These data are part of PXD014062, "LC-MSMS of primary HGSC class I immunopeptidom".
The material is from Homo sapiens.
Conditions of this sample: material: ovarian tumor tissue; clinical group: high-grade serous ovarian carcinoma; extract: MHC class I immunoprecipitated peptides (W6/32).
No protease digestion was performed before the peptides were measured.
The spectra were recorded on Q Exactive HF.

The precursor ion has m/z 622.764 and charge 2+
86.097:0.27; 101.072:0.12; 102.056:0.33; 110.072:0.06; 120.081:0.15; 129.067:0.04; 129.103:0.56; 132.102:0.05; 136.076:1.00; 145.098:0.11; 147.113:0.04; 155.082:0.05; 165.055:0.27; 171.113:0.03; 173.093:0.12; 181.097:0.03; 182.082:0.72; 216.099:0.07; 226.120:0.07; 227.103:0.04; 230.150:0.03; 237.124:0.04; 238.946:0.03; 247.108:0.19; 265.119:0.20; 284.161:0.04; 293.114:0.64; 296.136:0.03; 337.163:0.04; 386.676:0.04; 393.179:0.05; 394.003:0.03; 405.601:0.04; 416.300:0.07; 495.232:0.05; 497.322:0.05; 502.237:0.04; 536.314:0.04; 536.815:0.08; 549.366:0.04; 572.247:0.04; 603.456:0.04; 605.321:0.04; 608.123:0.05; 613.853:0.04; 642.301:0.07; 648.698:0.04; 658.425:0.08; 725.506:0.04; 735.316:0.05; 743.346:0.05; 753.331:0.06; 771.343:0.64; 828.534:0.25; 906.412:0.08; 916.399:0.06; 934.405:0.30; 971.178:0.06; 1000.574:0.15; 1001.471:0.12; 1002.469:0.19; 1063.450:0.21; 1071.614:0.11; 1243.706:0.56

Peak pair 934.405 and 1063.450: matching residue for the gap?
The two peaks differ by 129.045; this matches glutamate (E), residue mass 129.043.

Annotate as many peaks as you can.
182.082: y1+ | 337.163: b3+ | 495.232: b5+ | 642.301: b6+ | 771.343: b7+ | 934.405: b8+ | 1063.450: b9+ | 293.114: y2-H2O+ | 753.331: b7-H2O+ | 916.399: b8-H2O+ | 743.346: a7+ | 906.412: a8+ | 296.136: int(HGT) | 101.072: immonium Q | 102.056: immonium E | 110.072: immonium H | 120.081: immonium F | 136.076: immonium Y

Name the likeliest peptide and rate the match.
1. AQHGTFEYEY, 99%

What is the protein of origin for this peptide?
Splicing factor, proline- and glutamine-rich (SFPQ, P23246), residues 481 to 490.

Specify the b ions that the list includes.
b3, b5, b6, b7, b8 and b9.

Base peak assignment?
The signal at m/z 136.076 corresponds to immonium Y, namely the immonium ion of tyrosine.